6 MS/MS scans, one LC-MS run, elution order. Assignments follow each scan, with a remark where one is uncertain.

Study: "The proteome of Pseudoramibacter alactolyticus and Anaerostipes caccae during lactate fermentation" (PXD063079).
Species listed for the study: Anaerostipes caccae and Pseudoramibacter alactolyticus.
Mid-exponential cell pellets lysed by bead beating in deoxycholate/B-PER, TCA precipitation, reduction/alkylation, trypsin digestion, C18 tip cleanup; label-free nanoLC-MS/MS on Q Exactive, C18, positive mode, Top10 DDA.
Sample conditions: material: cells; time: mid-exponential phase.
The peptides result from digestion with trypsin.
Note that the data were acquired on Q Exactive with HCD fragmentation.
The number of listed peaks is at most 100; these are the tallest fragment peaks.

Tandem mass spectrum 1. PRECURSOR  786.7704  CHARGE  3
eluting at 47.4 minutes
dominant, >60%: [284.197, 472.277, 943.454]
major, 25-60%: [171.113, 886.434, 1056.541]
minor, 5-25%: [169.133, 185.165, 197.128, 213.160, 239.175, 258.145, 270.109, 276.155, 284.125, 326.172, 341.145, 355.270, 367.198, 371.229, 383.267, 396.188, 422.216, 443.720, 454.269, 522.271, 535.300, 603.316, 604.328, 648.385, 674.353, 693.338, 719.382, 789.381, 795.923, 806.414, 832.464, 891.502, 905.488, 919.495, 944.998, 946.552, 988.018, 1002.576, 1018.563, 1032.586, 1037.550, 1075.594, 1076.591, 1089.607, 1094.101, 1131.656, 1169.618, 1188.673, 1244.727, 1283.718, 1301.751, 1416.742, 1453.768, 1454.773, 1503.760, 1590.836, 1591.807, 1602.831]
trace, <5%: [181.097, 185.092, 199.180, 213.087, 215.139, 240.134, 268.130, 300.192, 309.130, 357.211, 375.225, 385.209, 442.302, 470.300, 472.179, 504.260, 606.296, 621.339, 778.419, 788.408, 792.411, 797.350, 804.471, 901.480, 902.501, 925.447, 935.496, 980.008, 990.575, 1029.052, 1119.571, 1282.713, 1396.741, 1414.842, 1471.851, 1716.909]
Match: GILVSPTVHGNLLIGPDAMPVEK with an M+1 precursor (0.99)
PTMs: none
Theoretical neutral mass: 2356.2825 Da
Ions assigned:
169.133  internal-PV-CO
171.113  b2
185.092  internal-SP
185.165  internal-LV-CO
197.128  internal-PV
213.087  internal-PD
213.160  internal-LV
258.145  y2-H2O
270.109  internal-GPD
276.155  y2
284.125  internal-PDA
284.197  b3
300.192  internal-LVS
309.130  internal-HGN
326.172  internal-PVE
341.145  internal-GPDA
355.270  a4
357.211  y3-H2O
375.225  y3
383.267  b4
385.209  internal-VSPT
422.216  internal-HGNL
442.302  a5
443.720  y8++
454.269  y4-H2O
470.300  b5
472.277  y4
603.316  y5
606.296  internal-PTVHGN
674.353  y6
789.381  y7
795.923  y15++
886.434  y8
925.447  y9-H2O
935.496  y18-H2O++
943.454  y9
988.018  y19++
1029.052  y20-NH3++
1037.550  y20++
1056.541  y10
1075.594  b11
1076.591  b11 isotope
1094.101  y21++
1169.618  y11
1188.673  b12
1282.713  y12
1283.718  y12 isotope
1301.751  b13
1396.741  y13
1414.842  b14
1453.768  y14
1454.773  y14 isotope
1471.851  b15
1590.836  y15

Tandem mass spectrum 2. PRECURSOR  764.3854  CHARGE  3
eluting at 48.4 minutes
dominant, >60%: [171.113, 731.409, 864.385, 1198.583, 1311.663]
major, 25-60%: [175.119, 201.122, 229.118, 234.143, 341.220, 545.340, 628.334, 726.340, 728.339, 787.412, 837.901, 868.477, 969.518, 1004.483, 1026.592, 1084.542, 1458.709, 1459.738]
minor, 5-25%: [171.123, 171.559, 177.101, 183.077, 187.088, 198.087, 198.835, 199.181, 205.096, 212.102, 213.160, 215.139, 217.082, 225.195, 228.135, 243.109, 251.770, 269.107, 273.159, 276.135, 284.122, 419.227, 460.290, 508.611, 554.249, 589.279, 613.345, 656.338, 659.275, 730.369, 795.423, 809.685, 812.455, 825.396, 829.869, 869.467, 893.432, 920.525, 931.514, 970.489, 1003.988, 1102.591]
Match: GLLGFQSEFINDTHGEGTLVR with an M+1 precursor (0.85) or GLLGFQ[Deamidated]SEFINDTHGEGTLVR (0.15)
The extra dalton could be deamidation or an isotope peak.
PTMs: none
Theoretical neutral mass: 2289.1390 Da
Ions assigned (first sequence):
171.113  b2
175.119  y1
341.220  b4
545.340  y5
656.338  y12++
731.409  y7
837.901  y15++
868.477  y8
893.432  y16-NH3++
969.518  y9
1003.988  y18++
1004.483  y18++ isotope
1084.542  y10
1198.583  y11
1311.663  y12
1458.709  y13

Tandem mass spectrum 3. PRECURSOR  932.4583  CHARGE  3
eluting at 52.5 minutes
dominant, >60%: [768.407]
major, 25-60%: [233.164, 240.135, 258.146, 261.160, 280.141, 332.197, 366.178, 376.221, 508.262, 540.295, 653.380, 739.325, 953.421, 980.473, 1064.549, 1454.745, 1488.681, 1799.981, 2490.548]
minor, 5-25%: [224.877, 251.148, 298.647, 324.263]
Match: LFAAHLDPQALEFMEKDVTM[Oxidation]DTQK with an M+1 precursor (0.90)
PTMs: oxidation on M20
Theoretical neutral mass: 2793.3354 Da
Ions assigned:
233.164  a2
258.146  y2-NH3
261.160  b2
280.141  internal-AAH
332.197  b3
366.178  internal-HLD
376.221  y3
540.295  b5
653.380  b6
739.325  y6
768.407  b7
953.421  y8
1064.549  b10
1488.681  y12

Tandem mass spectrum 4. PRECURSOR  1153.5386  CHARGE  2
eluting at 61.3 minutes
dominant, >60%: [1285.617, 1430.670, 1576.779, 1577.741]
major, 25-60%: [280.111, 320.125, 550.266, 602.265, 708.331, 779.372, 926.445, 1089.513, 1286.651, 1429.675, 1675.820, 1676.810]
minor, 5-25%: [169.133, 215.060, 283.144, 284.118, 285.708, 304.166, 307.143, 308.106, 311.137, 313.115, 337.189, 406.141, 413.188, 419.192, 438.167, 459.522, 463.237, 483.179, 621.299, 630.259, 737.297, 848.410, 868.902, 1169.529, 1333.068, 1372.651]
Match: FYDGFVFGSPVYFASASGQMK with an M+1 precursor (0.99)
PTMs: none
Theoretical neutral mass: 2304.0561 Da
Ions assigned:
283.144  a2
304.166  internal-GFV
311.137  b2
320.125  internal-DGF
419.192  internal-DGFV
463.237  y4
483.179  b4
550.266  y5
602.265  a5
621.299  y6
630.259  b5
708.331  y7
779.372  y8
926.445  y9
1089.513  y10
1285.617  y12
1372.651  y13
1429.675  y14
1430.670  y14 isotope
1675.820  y16
1676.810  y16 isotope

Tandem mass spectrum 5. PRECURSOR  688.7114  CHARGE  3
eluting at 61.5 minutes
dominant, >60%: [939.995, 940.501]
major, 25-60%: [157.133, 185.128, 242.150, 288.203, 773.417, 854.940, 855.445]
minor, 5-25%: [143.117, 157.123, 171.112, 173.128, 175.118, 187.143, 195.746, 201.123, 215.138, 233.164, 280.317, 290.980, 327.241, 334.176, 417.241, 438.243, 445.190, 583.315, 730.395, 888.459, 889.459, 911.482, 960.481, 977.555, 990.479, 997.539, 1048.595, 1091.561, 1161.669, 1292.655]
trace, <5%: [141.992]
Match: ALGLYANLRPAMLFDELR with an M+1 precursor (0.90)
PTMs: none
Theoretical neutral mass: 2062.1034 Da
Ions assigned:
143.117  internal-LG-CO
157.133  a2
171.112  internal-LG
175.118  y1
185.128  b2
242.150  b3
288.203  y2
334.176  internal-GLY
417.241  y3
773.417  y13++
854.940  y14++
855.445  y14++ isotope
888.459  b16++
911.482  y15++
939.995  y16++
940.501  y16++ isotope
1091.561  y9

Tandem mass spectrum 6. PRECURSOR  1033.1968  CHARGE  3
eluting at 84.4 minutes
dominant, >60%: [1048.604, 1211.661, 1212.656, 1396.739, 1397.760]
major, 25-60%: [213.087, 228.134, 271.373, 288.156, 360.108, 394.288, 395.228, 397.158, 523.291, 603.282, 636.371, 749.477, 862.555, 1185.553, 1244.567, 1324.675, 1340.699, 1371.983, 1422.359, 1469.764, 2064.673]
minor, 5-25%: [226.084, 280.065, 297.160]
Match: TSVINFNNPDAAVENLGQYGELLLQTFK with an M+2 precursor (0.75)
Ions assigned:
213.087  internal-PD
228.134  internal-IN
288.156  b3
395.228  y3
523.291  y4
636.371  y5
862.555  y7
1048.604  y9
1211.661  y10
1212.656  y10 isotope
1244.567  b12
1396.739  y12